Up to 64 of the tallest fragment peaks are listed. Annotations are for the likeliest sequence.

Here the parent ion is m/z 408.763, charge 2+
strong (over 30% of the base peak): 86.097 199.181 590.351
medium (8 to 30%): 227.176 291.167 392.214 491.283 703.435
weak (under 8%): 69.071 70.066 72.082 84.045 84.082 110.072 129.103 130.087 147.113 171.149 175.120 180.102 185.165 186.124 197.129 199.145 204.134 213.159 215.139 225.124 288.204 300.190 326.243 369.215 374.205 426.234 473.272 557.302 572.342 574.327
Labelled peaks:
- y1 +K, 147.113
- y2 +G, 204.134
- y3 +S, 291.167
- y4 +T, 392.214
- y5 +V, 491.283
- y6 +V, 590.351
- y7 +I, 703.435
- b2 +II, 227.176
- b3 +V, 326.243
- y1-H2O, 129.103
- y1-NH3, 130.087
- y2-H2O, 186.124
- y4-H2O, 374.205
- y5-H2O, 473.272
- y6-H2O, 572.342
- a2, 199.181
- internal VV-CO, 171.149
- internal IV-CO, 185.165
- internal VV, 199.145
- internal IV, 213.159
- internal VVT, 300.190
- imm V, 72.082
- imm K-NH3, 84.082
- imm L/I, 86.097
Rank 1: IIVVTSGK
Probability: 0.99
Mods: none; Matched intensity: 91%; Cleavages seen: 7 of 7; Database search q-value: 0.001; Precursor neutral mass: 815.511 Da

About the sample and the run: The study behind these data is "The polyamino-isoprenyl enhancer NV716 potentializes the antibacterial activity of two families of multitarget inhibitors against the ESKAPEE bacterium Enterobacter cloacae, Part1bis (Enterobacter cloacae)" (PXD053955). Biological source: Enterobacter cloacae. Sample conditions: strain: ATCC 23355; material: cell lysate; extract: streptavidin enrichment of click-labelled proteins. The proteins underwent trypsin digestion. Instrument = Q Exactive Plus. Fragment m/z values are singly charged equivalents where a charge could be assigned, and as recorded otherwise.